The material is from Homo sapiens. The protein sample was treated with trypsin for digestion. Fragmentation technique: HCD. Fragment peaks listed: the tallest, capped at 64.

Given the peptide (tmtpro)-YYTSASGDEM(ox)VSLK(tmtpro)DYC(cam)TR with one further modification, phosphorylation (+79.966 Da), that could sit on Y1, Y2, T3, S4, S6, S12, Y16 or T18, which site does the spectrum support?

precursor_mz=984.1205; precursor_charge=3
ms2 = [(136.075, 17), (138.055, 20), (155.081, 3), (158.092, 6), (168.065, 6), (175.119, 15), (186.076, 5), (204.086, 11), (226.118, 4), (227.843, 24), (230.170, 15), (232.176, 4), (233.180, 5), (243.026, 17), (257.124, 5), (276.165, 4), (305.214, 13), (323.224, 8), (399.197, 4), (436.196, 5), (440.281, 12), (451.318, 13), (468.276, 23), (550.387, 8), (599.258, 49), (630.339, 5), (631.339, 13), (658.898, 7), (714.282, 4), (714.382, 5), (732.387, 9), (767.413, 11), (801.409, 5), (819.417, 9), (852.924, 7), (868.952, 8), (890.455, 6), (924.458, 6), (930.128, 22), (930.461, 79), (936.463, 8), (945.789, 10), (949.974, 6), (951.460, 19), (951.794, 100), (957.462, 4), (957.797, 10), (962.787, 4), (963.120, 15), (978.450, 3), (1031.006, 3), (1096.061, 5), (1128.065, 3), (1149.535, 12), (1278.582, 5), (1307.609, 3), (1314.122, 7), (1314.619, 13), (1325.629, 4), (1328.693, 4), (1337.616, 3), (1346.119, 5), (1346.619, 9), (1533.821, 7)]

Compatible with y4 at 599.258, y7++ at 630.339 and y5 at 714.282: S12. Not compatible: Y16. A fit to b8 at 1149.535 and b9 at 1278.582 is obtained with S12 and not with S6. The assignment to S12 agrees with y3 at 436.196, y4 at 599.258 and y7++ at 630.339, while the assignment to T18 does not. Result: site S12, (tmtpro)-YYTSASGDEM(ox)VS(ph)LK(tmtpro)DYC(cam)TR.

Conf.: secure
Ions assigned: {"y1": 175.119, "y2": 276.165, "y3": 436.196, "y4": 599.258, "y5": 714.282, "y7++": 630.339, "b1": 468.276, "b2": 631.339, "b3": 732.387, "b4": 819.417, "b5": 890.455, "b8": 1149.535, "b9": 1278.582, "y1-NH3": 158.092, "y8-H3PO4": 1328.693, "b3-H2O": 714.382, "b4-H2O": 801.409, "a1": 440.281, "precursor-H3PO4+++": 951.460, "precursor-CH4SO+++": 962.787, "precursor-NH3+++": 978.450, "imm. Y": 136.075, "intact tag": 305.214}